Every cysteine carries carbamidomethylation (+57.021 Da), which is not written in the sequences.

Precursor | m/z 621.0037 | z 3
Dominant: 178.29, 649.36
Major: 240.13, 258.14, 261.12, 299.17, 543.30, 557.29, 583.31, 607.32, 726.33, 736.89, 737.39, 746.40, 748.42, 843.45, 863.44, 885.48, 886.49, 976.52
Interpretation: IGQAHDIQIHVPYLEK
Probability correct: 90%
Intensity explained: 67%; Bonds covered: 8 of 15; Residues the ladder does not order: G2-Q3, H5-Q8, P12-Y13, L14-K16
Matched peaks: {"258.14": "y2-H2O", "261.12": "int PY", "299.17": "b3", "557.29": "b10++", "583.31": "y15+++", "649.36": "y5", "736.89": "b13++", "737.39": "b13++ iso1", "746.40": "y12++", "748.42": "y6", "863.44": "b8", "885.48": "y7", "976.52": "b9"}

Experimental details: The biological source of the sample is Escherichia coli. Recorded for this sample: run type: fraction series; strain: K12; material: affinity pull-down eluate from cell lysate; genotype: SPA-tagged nusG; treatment: anti-FLAG pull-down, bait NusG; extract: sulfo-SDA crosslinked tryptic peptides, peptide size exclusion fraction; fraction: SEC fraction 07. Digest: trypsin. These spectra were measured on Orbitrap Fusion Lumos.